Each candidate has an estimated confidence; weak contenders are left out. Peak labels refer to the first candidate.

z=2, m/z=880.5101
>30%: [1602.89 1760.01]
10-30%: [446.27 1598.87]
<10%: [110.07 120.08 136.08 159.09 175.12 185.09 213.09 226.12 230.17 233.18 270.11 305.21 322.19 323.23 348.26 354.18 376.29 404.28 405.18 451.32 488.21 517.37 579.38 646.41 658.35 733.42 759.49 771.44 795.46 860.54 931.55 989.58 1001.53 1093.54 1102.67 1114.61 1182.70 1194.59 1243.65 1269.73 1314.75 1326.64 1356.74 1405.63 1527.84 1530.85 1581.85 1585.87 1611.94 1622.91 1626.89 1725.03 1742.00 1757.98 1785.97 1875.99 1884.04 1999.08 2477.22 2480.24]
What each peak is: [(175.12, "y1"), (446.27, "y4"), (658.35, "y6"), (771.44, "y7"), (1001.53, "y9"), (1114.61, "y10"), (1243.65, "y11"), (1356.74, "y12"), (404.28, "b1"), (517.37, "b2"), (646.41, "b3"), (759.49, "b4"), (860.54, "b5"), (989.58, "b6"), (1102.67, "b7"), (1314.75, "b9"), (376.29, "a1"), (1760.01, "precursor"), (270.11, "int PDG"), (305.21, "intact tag")]
Best hit: (tmtpro)-VLEITELPDGITR
Confidence in the match: 99%
Modifications: a TMTpro tag on the N-terminus
Molecular formula: C72[13C]7H135N17[15N]2O25
Mass error: +0.3 ppm
Matched intensity: 55%
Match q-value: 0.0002
Protein: R3H domain containing 1 (R3hdm1, F1LNT3)
Position in protein: 1018-1030
Observed mass: 1759.006 Da
Order taken from the database: P8-D9, G10-T12

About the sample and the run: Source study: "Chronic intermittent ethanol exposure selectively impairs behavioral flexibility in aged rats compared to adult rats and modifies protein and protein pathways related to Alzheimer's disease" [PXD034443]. Sample source (organism): Rattus norvegicus. Protein cleavage by trypsin. The peptides were measured on Q Exactive HF.